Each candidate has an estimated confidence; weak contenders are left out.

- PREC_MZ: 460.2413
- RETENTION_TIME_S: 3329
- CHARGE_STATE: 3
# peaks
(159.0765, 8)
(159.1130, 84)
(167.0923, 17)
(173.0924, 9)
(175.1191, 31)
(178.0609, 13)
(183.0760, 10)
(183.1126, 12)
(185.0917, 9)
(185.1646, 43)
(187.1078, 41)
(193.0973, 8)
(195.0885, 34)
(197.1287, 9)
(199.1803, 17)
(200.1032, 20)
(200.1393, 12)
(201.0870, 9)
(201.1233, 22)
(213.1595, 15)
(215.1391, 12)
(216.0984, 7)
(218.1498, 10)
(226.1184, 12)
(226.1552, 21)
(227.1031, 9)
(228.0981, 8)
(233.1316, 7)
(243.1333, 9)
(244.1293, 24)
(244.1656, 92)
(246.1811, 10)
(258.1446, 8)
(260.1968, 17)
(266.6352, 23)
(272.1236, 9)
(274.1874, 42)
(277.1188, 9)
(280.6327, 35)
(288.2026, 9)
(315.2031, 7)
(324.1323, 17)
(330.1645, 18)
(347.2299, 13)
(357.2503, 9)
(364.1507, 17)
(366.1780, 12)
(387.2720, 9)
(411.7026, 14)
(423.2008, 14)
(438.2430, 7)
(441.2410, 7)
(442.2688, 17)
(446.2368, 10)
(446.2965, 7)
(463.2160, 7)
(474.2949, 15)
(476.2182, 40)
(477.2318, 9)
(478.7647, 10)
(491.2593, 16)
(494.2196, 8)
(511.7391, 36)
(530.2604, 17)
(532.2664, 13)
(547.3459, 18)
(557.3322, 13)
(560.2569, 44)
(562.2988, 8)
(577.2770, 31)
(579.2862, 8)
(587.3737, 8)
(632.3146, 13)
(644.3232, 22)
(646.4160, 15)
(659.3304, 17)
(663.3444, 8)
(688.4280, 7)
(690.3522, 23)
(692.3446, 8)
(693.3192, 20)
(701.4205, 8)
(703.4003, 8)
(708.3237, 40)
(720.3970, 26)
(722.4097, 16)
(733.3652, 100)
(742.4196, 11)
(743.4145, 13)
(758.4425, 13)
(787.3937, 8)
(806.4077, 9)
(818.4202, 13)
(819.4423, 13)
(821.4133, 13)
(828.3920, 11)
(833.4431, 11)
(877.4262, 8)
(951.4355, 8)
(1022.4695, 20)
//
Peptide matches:
- GHEVHVYEALPK	firm, 99%
Formula: C63H95N17O18; Calculated monoisotopic mass: 1377.7041 Da; Precursor error: -1.5 ppm; Bond coverage: 9 of 11; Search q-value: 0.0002; Species: Aquifex aeolicus; Precursor neutral mass: 1377.702 Da; Residues whose order the peaks leave open: G1-H2, P11-K12
Peak assignments:
a2+: 167.0923
b2+: 195.0885
y2-H2O+: 226.1552
y2+: 244.1656
b5++: 280.6327
b3+: 324.1323
b6++: 330.1645
y3+: 357.2503
internal YEA: 364.1507
internal HEV: 366.1780
b7++: 411.7026
b4+: 423.2008
internal VYEA: 463.2160
b8++: 476.2182
internal YEAL: 477.2318
y8++: 478.7647
b9++: 511.7391
a5+: 532.2664
y5+: 557.3322
b5+: 560.2569
b6+: 659.3304
y6+: 720.3970
b8+: 951.4355
b9+: 1022.4695

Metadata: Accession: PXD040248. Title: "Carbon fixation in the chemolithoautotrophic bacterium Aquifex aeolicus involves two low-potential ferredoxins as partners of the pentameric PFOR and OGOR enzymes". Sample: Aquifex aeolicus. The sample: strain: VF5; material: cells; medium: SME mineral medium with thiosulfate under H2/CO2; time: late exponential phase; extract: total protein extract (5% SDS), S-Trap digestion. The peptides result from digestion with trypsin. Fragmentation was carried out by HCD, with Q Exactive as the instrument.